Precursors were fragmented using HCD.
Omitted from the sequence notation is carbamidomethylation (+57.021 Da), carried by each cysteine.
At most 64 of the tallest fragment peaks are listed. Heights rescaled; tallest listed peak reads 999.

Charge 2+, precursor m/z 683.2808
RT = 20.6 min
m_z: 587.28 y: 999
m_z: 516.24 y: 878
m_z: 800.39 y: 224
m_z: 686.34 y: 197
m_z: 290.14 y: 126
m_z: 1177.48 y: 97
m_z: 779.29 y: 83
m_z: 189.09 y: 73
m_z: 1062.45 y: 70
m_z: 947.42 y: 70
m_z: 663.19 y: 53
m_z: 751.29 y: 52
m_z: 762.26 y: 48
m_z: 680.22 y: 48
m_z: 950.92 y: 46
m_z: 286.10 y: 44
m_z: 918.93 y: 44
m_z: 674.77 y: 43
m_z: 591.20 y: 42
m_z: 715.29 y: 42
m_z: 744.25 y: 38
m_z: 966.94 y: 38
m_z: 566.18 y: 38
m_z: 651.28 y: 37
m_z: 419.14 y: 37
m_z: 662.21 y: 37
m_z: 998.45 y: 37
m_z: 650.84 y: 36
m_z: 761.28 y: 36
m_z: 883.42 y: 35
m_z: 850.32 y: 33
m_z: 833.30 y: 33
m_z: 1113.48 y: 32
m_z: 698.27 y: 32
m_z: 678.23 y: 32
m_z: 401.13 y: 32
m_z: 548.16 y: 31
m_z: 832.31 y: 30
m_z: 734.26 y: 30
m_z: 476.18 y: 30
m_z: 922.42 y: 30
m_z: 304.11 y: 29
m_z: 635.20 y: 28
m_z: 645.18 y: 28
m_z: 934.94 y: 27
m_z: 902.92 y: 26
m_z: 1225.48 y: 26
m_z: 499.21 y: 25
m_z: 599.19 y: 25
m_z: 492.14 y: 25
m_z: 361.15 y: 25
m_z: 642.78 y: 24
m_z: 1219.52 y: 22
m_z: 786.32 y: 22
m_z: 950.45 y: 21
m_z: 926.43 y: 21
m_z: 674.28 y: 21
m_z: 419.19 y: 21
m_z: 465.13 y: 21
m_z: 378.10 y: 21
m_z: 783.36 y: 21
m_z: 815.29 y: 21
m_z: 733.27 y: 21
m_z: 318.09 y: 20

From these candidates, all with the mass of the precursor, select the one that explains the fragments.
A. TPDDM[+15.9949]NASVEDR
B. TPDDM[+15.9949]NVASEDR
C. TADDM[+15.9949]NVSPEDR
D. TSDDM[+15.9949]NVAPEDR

Answer: D (TSDDM[+15.9949]NVAPEDR).

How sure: 99%
Fragment matches: b2+ at 189.09 | b3-H2O+ at 286.10 | y2+ at 290.14 | b3+ at 304.11 | SDD internal at 318.09 | M[+15.9949]NV internal at 361.15 | DDM[+15.9949] internal at 378.10 | b4-H2O+ at 401.13 | b4+ at 419.14 | y3+ at 419.19 | SDDM[+15.9949] internal at 465.13 | DM[+15.9949]NV internal at 476.18 | DDM[+15.9949]N internal at 492.14 | y4-NH3+ at 499.21 | y4+ at 516.24 | b5-H2O+ at 548.16 | b5+ at 566.18 | y5+ at 587.28 | precursor-CH4SO++ at 651.28 | b6-H2O+ at 662.21 | b6-NH3+ at 663.19 | precursor-H2O++ at 674.28 | precursor-NH3++ at 674.77 | b6+ at 680.22 | y6+ at 686.34 | b7-CH4SO+ at 715.29 | a7+ at 751.29 | b7-H2O+ at 761.28 | b7-NH3+ at 762.26 | b7+ at 779.29 | y7-NH3+ at 783.36 | b8-CH4SO+ at 786.32 | y7+ at 800.39 | b8-H2O+ at 832.31 | b8-NH3+ at 833.30 | b8+ at 850.32 | y8-CH4SO+ at 883.42 | y8+ at 947.42 | y9-CH4SO+ at 998.45 | y9+ at 1062.45 | y10-CH4SO+ at 1113.48 | y10+ at 1177.48